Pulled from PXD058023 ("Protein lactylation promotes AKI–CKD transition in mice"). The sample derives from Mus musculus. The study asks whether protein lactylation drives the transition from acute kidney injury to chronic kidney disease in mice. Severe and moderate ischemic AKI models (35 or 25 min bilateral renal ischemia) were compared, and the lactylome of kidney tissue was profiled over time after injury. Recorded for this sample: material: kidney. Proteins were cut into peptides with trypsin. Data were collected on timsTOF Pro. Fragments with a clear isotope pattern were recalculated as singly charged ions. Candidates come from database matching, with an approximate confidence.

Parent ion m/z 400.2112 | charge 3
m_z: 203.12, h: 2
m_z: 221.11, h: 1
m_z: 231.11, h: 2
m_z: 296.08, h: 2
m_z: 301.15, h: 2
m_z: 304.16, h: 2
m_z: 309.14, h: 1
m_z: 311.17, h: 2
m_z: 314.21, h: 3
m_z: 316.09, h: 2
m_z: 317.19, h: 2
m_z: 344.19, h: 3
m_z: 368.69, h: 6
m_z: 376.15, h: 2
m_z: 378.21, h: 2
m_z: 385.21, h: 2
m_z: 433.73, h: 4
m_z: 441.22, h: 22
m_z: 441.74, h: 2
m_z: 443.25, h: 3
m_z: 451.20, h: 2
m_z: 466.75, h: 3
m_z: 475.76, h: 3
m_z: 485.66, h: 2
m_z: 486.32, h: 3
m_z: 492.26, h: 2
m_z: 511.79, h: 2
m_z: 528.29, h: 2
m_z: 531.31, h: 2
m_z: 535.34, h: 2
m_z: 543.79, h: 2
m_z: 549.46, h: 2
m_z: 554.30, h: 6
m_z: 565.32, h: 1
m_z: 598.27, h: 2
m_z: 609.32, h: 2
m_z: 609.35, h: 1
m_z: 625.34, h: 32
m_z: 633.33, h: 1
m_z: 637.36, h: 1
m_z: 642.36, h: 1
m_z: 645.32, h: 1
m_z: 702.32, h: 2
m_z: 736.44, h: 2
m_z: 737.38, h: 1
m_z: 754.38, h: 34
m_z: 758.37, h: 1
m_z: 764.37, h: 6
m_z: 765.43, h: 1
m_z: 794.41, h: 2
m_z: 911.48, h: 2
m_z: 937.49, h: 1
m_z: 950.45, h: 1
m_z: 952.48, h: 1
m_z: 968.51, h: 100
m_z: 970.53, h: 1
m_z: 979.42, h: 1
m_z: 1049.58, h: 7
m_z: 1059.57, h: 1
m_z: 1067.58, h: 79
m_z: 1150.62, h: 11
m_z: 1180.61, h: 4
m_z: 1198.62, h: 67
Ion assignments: y7 at 968.51, y8 at 1067.58, precursor at 1198.62, y6 at 754.38, y5 at 625.34, y3 at 441.22, y8-H2O at 1049.58, y4 at 554.30, y6-H2O++ at 368.69, y7-H2O++ at 475.76, int VK(+86.04) at 314.21, int VK(+86.04)E at 443.25, a2 at 203.12, y2 at 304.16, b2 at 231.11, y3++ at 221.11, b5 at 645.32
Peptide: MVK(+86.04)EALHER
Reliability: probable, 90%
Modifications: hydroxyisobutyrylation on K3
Molecular formula: C51H87N15O16S
Precursor mass error: -4.8 ppm
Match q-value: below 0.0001
Protein match: Glycerol-3-phosphate dehydrogenase, mitochondrial (Gpd2, Q64521)
Residues: 136-144
Organism: Mus musculus
Measured neutral mass: 1197.612 Da
Order not shown by the fragments: E8-R9